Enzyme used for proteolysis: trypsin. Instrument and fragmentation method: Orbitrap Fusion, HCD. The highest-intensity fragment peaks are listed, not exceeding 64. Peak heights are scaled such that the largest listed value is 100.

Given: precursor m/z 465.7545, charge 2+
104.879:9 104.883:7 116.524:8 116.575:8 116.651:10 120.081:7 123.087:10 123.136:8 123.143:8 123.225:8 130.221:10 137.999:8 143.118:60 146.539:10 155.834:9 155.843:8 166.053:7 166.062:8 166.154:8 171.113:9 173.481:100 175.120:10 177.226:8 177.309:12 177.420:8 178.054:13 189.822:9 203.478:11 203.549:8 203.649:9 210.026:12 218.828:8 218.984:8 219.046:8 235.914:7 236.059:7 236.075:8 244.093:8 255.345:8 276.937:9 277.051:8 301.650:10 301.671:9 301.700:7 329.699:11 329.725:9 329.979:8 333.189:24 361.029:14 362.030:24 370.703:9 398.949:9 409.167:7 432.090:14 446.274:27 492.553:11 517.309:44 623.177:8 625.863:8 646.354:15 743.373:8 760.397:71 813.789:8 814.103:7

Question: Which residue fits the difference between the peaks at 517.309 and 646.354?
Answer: The gap comes to 129.045. The residue that fits is glutamate (E), residue mass 129.043.

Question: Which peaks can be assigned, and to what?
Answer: 175.120: y1, 333.189: y3, 446.274: y4, 517.309: y5, 646.354: y6, 760.397: y7, 171.113: b2, 743.373: y7-NH3, 143.118: a2

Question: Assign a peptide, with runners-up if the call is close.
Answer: AVNEAIASR - 99%

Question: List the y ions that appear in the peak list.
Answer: y1, y3, y4, y5, y6 and y7.

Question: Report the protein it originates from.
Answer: isocitrate dehydrogenase (NADP(+)) (icd, Q72EU1), residues 343 to 351.